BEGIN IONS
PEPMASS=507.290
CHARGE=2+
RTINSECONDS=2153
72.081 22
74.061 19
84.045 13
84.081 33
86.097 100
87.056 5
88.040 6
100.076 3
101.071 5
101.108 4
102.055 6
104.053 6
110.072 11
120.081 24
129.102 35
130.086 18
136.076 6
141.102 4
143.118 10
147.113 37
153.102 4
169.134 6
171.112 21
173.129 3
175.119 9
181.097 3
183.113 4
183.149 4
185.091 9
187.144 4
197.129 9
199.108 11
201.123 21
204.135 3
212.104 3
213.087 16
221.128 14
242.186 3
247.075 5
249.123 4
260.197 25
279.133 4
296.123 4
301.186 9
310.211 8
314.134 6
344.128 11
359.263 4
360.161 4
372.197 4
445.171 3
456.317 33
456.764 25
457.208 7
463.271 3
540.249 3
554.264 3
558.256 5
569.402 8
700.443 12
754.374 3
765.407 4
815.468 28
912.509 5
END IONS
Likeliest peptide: TPDMLPVLK
Estimated probability: 0.99
Alternative assignments: none
Modifications: none | Chemical formula: C46H80N10O13S | Backbone bonds with an ion: 8 of 8 | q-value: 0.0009 | Precursor neutral mass: 1012.565 Da | Residues the ladder does not order: none
Peaks accounted for:
imm. L/I	86.097
y1	147.113
y1-18	129.102
imm. K-17	84.081
y4	456.317
y7	815.468
y8^2	456.764
y2	260.197
imm. V	72.081
a2	171.112
a1	74.061
y1-17	130.086
internal-PD	213.087
y6	700.443
b2	199.108
internal-PDM	344.128
internal-PV	197.129
internal-PD-28	185.091
y5	569.402
internal-LPV	310.211
internal-PDML	457.208
imm. M	104.053
internal-PV-28	169.134
b3	314.134
imm. D	88.040
internal-DM	247.075
b5	558.256
y3	359.263
imm. K	101.108
b3-18	296.123
b4	445.171
b2-18	181.097
y2-18	242.186
b5-18	540.249
internal-PDMLP	554.264
b7	754.374

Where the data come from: Species in the dataset: Anaerostipes caccae and Pseudoramibacter alactolyticus. Experimental condition: material: cells; time: mid-exponential phase. Digestion of the proteins employed trypsin. Precursors were fragmented using HCD; instrument: Q Exactive.